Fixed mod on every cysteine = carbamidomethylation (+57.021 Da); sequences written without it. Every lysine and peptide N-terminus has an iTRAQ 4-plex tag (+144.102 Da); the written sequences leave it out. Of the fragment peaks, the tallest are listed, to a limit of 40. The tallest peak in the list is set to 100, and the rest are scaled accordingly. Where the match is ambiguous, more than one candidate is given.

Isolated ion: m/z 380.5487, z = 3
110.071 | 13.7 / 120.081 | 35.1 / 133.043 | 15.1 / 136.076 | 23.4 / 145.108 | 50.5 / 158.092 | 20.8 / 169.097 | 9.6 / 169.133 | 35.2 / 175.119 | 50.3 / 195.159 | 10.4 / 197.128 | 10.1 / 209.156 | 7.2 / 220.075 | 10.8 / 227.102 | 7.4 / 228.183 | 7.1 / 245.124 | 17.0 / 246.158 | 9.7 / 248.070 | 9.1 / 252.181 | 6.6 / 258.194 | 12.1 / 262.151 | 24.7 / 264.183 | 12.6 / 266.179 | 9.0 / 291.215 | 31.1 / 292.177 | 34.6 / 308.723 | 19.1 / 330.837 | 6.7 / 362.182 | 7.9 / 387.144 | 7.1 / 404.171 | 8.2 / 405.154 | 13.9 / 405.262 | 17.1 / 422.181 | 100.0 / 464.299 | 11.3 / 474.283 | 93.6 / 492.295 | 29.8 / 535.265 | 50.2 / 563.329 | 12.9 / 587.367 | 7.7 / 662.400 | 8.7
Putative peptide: FLSILCSR [0.99]
Modified residues: only the fixed ones; Formula: C48[13C]3H86N13[15N]O13S; Theoretical neutral mass: 1138.6291 Da; Bond coverage: 7 of 7; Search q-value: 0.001; Protein match: Annexin A4 (Anxa4, P97429); Location: 193-200; Organism: Mus musculus; Residues whose order the peaks leave open: none
Peaks accounted for: 120.081 -> immonium F, 133.043 -> immonium C(cam), 145.108 -> cleaved tag, 158.092 -> y1-NH3, 175.119 -> y1, 220.075 -> internal CS-CO, 245.124 -> y2-NH3, 248.070 -> internal CS, 262.151 -> y2, 264.183 -> a1, 292.177 -> b1, 404.171 -> y3-H2O, 405.154 -> y3-NH3, 405.262 -> b2, 422.181 -> y3, 464.299 -> a3, 474.283 -> b3-H2O, 492.295 -> b3, 535.265 -> y4, 587.367 -> b4-H2O

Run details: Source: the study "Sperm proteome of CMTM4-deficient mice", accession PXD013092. Material from Mus musculus was analysed. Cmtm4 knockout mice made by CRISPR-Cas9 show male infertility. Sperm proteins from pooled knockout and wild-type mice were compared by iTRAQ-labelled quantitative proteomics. Enzymatic digestion was performed using trypsin. Acquired on Q Exactive.